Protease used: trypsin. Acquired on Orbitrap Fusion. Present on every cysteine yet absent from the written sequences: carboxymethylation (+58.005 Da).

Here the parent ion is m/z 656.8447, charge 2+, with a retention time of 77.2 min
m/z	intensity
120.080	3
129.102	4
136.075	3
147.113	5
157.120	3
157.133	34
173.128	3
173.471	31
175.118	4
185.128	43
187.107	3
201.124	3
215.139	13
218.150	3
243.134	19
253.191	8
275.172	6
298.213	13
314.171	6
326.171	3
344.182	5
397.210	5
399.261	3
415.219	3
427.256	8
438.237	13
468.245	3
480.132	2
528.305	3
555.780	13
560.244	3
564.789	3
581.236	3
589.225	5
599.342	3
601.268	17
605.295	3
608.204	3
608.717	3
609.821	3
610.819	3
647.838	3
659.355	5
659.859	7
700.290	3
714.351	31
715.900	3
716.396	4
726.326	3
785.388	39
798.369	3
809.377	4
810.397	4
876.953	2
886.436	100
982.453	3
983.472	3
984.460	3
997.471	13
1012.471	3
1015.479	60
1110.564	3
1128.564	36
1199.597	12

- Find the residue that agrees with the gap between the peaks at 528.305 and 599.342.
  The spacing of 71.037 matches alanine (A), whose residue mass is 71.037.

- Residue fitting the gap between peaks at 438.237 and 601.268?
  The residue matching the gap of 163.031 is methionine (M) with dioxidation, residue mass 163.030.

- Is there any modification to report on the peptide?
  Yes. To report: dioxidation on M8.

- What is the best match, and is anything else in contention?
  1. LALETALM[Dioxidation]YGAK	fairly high, 90%

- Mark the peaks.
  y8 886.436, y9 1015.479, b2 185.128, y7 785.388, y10 1128.564, a2 157.133, y6 714.351, int(LE) 243.134, y5 601.268, b3 298.213, int(LE-CO) 215.139, y9-H2O 997.471, y10-H2O++ 555.780, y4 438.237, y11 1199.597, b4 427.256, int(ALE) 314.171, y3 275.172, y1 147.113, int(LET) 344.182, y1-H2O 129.102, int(ALET) 415.219, int(LET-H2O) 326.171, y2-NH3 201.124, a4 399.261, b6 599.342, b5 528.305, y10++ 564.789, Y immonium 136.075, y2 218.150, p-H2O++ 647.838

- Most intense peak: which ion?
  m/z 886.436 represents y8, namely the last 8 residues (TALMYGAK), charge 1+.

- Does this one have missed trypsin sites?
  The peptide contains none.